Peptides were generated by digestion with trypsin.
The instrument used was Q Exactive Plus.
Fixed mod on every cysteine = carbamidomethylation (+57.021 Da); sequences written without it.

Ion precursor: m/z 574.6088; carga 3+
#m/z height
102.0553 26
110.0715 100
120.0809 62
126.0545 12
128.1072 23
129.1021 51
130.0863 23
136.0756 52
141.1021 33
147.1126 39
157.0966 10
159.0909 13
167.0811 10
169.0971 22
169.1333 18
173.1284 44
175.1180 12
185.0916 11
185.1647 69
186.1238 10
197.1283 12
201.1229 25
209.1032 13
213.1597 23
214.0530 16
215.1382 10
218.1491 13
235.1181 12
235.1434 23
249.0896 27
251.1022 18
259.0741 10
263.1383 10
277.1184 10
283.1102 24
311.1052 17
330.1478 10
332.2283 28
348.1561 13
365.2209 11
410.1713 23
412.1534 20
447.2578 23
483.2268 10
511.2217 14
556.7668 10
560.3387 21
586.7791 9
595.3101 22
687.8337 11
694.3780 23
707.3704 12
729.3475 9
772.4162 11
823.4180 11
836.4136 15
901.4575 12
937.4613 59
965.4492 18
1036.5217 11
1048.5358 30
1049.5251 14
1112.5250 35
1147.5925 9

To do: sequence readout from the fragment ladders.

Neutral precursor mass: 1720.805 Da, from m/z 574.6088 at charge 3+.

y series | from C-terminus | start H2O + H+ (19.018):
y1 147.1126: +128.0948 = K
y3 332.2283: +185.1157 = a gap that may be G + K (this step gives no order)
y4 447.2578: +115.0295 = D
y5 560.3387: +113.0809 = L/I
y6 707.3704: +147.0317 = M(+15.99)
y7 836.4136: +129.0432 = E
y8 965.4492: +129.0356 = E
y9 1112.5250: +147.0758 = F
Whole peptide (MH+) minus the last y ion: 609.29 = a gap of unknown composition

Stepping through the b ions from the N-terminus, beginning from a proton (1.007):
b2 201.1229: +200.1156 = a gap that may be L/I + S, or T + V (this step gives no order)
b3 348.1561: +147.0332 = M(+15.99)
b4 511.2217: +163.0656 = Y

Given the precursor mass, the b ion at 511.2217 and the y ion at 1112.5250 break bonds that are 99.07 apart: V

So far the sequence reads [200.1156 Da]M(ox)YVFEEM(ox)LD[185.1157 Da]K, with masses in place of the unread parts. L stands for leucine or isoleucine, which have the same mass.

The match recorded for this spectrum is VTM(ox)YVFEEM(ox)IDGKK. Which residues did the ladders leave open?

200.1156 Da is VT, whose residues add up to 200.116.
185.1157 Da is GK, whose residues add up to 185.116.
Whole peptide: calculated 1720.805 Da, measured 1720.805.

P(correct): 99%
Assigned peaks: imm F = 120.0809; imm Y = 136.0756; y1-18 = 129.1021; a2 = 173.1284; y1 = 147.1126; y9 = 1112.5250; y3 = 332.2283; imm E = 102.0553; b2 = 201.1229; internal M(ox)YV = 410.1713; y4 = 447.2578; y1-17 = 130.0863; y5 = 560.3387; internal TM(ox)Y = 412.1534; y8 = 965.4492; y7 = 836.4136; b4 = 511.2217; b3 = 348.1561; y8-64 = 901.4575; y6 = 707.3704; y11(2+) = 687.8337; y7-64 = 772.4162; b3-18 = 330.1478; y9(2+) = 556.7668; y8(2+) = 483.2268; y10-64 = 1147.5925